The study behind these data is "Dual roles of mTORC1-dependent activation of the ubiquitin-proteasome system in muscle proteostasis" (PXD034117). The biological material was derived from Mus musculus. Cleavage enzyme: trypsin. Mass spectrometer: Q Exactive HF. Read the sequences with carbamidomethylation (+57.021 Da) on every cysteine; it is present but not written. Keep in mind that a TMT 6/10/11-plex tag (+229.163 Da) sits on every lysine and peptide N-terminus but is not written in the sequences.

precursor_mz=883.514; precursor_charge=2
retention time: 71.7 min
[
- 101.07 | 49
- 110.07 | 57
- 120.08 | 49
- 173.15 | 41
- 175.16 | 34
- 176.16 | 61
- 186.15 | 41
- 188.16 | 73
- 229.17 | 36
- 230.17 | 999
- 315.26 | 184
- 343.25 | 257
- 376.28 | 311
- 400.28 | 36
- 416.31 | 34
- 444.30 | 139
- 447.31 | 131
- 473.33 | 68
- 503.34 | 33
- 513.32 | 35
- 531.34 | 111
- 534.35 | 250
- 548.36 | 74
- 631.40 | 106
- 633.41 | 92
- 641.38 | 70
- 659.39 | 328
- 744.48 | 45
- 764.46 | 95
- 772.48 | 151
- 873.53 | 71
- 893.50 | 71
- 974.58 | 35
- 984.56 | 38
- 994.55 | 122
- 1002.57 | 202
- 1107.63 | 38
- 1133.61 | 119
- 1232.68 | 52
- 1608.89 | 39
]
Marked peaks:
376.28  y1+
447.31  y2+
534.35  y3+
633.41  y4+
764.46  y5+
893.50  y6+
994.55  y7+
1107.63  y8+
343.25  b1+
444.30  b2+
531.34  b3+
659.39  b4+
772.48  b5+
873.53  b6+
1002.57  b7+
1133.61  b8+
1232.68  b9+
513.32  b3-H2O+
641.38  b4-H2O+
984.56  b7-H2O+
315.26  a1+
416.31  a2+
503.34  a3+
631.40  a4+
744.48  a5+
974.58  a7+
101.07  Imm-Q
230.17  intact tag
Sequence: LTSQITEMVSAK 0.99
Modifications: only the fixed ones | Chemical formula: C71[13C]8H138N16[15N]2O24S | Monoisotopic mass: 1765.0061 Da | Bonds covered: 11 of 11 | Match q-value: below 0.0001 | From protein: Obscurin (Obscn, A2AAJ9) | Location: 6488-6499 | Species: Mus musculus | Precursor neutral mass: 1765.013 Da | Residues the ladder does not order: none